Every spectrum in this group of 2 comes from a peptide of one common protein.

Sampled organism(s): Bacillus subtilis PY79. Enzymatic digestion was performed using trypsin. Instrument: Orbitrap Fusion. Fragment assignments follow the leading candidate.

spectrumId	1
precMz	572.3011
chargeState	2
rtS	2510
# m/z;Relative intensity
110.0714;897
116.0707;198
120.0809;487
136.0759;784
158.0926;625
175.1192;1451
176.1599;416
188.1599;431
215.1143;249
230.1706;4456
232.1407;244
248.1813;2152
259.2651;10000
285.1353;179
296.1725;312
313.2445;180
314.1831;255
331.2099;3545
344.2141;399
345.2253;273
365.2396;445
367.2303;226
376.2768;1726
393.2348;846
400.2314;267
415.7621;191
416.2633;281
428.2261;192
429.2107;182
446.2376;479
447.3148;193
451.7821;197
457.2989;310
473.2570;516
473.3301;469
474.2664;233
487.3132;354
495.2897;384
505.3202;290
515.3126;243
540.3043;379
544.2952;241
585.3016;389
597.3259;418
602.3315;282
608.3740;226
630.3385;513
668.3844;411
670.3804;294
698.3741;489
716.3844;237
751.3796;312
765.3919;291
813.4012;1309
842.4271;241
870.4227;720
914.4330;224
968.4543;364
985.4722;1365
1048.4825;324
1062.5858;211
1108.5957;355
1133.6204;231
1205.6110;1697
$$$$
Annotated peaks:
y1 +R: 175.1192
y3 +GV: 331.2099
y4 +D: 446.2376
y7 +FGT: 751.3796
b1 +[TMT6plex]-Y: 393.2348
b2 +F: 540.3043
b3 +G: 597.3259
b4 +T: 698.3741
b5 +D: 813.4012
b6 +G: 870.4227
y1-NH3: 158.0926
y3-NH3: 314.1831
y4-H2O: 428.2261
y4-NH3: 429.2107
a1: 365.2396
a4: 670.3804
a6: 842.4271
immonium F: 120.0809
immonium Y: 136.0759
cleaved tag: 230.1706
Interpretation: [TMT6plex]-YFGTDGVR, confident

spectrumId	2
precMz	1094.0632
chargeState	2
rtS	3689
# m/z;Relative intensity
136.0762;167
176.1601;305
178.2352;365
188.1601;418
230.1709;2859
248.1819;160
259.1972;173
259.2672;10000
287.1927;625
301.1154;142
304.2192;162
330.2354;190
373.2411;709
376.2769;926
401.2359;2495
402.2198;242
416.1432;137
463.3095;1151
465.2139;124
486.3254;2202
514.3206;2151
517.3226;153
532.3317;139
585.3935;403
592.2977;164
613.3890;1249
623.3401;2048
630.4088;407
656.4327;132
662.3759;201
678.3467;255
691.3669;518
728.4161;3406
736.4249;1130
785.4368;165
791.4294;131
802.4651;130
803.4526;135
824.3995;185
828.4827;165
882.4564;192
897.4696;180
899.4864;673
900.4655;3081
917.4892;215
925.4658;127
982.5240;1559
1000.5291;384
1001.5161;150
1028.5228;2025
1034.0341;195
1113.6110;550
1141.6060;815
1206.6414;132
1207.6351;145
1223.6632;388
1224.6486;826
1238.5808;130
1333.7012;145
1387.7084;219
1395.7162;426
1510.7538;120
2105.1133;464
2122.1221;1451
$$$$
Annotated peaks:
y1 +K[TMT6plex]: 376.2769
y2 +S: 463.3095
y3 +C[Carbamidomethyl]: 623.3401
y4 +I: 736.4249
y5 +Y: 899.4864
b1 +[TMT6plex]-G: 287.1927
b2 +N: 401.2359
b3 +I: 514.3206
b4 +V: 613.3890
b5 +D: 728.4161
b6 +G: 785.4368
b7 +D: 900.4655
b8 +Q: 1028.5228
b9 +I: 1141.6060
y6-CH4SO: 982.5240
y8-CH4SO: 1223.6632
y10-CH4SO: 1395.7162
y11-CH4SO: 1510.7538
b7-H2O: 882.4564
b10-CH4SO: 1224.6486
b11-CH4SO: 1387.7084
a1: 259.1972
a2: 373.2411
a3: 486.3254
a4: 585.3935
a8: 1000.5291
a9: 1113.6110
int(GDQ): 301.1154
int(DGDQ): 416.1432
immonium Y: 136.0762
cleaved tag: 230.1709
Interpretation: [TMT6plex]-GNIVDGDQIM[Oxidation]YIC[Carbamidomethyl]SK[TMT6plex], confident

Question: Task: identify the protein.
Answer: Phosphoglucosamine mutase (glmM, O34824).

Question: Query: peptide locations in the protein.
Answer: YFGTDGVR (4-11), GNIVDGDQIMYICSK (253-267).

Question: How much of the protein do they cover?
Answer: The protein has 448 residues and they cover 23 of them (5%).